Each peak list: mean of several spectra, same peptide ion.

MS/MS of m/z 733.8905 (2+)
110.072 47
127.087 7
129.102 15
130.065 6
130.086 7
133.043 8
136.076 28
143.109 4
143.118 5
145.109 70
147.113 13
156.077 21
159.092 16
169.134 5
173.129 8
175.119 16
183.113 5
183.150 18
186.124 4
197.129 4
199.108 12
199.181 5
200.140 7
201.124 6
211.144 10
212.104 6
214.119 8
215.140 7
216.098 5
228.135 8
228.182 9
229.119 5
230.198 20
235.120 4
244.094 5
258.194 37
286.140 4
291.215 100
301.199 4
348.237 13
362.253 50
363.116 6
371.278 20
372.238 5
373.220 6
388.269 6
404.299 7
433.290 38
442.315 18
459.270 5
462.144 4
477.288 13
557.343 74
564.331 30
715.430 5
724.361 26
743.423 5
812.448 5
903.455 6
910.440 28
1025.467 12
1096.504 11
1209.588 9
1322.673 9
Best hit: (+144.10)-LLADWC(+57.02)MAAK(+144.10) (confidence 99%)
Modified residues: an iTRAQ 4-plex tag on the N-terminus, carbamidomethylation on C6 and an iTRAQ 4-plex tag on K10; Explained intensity: 61%; Backbone bonds with an ion: 9 of 9
Identified fragments: 133.043 -> immonium C(cam); 145.109 -> whole tag; 159.092 -> immonium W; 230.198 -> a1; 258.194 -> b1; 291.215 -> y1; 362.253 -> y2; 363.116 -> internal-C(+57.02)MA; 371.278 -> b2; 433.290 -> y3; 442.315 -> b3; 462.144 -> internal-DWC(+57.02); 557.343 -> b4; 564.331 -> y4; 715.430 -> a5; 724.361 -> y5; 743.423 -> b5; 903.455 -> b6; 910.440 -> y6; 1025.467 -> y7; 1096.504 -> y8; 1209.588 -> y9

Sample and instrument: The sample analysed here came from Plasmodium falciparum. Fragmentation by HCD.